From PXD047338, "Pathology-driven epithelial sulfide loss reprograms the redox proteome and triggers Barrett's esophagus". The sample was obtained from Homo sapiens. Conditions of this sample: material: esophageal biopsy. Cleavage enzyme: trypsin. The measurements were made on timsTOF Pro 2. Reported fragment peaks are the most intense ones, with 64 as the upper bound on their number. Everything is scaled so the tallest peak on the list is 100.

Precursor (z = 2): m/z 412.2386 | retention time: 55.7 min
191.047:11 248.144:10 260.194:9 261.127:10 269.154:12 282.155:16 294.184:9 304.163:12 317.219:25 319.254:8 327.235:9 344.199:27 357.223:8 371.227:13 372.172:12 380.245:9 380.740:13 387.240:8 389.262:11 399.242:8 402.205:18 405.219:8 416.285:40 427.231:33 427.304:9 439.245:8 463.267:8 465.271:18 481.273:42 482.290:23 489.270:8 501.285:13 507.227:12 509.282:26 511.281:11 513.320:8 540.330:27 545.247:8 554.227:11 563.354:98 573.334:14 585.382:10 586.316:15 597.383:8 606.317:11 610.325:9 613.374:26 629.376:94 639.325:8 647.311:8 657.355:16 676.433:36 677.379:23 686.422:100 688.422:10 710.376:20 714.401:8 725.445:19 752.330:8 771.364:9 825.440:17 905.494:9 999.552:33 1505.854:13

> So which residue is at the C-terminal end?
K = lysine.

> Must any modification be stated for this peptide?
Yes: oxidation on M1.

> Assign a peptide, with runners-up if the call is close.
M[Oxidation]IFVGIK
Reliability: confident, 99%

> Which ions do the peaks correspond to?
260.194 y2
317.219 y3
416.285 y4
563.354 y5
676.433 y6
261.127 b2
677.379 b6
344.199 b3-CH4SO
613.374 b6-CH4SO
304.163 int FVG

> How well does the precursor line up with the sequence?
The calculated m/z is 412.2410, so the error is -5.7 ppm.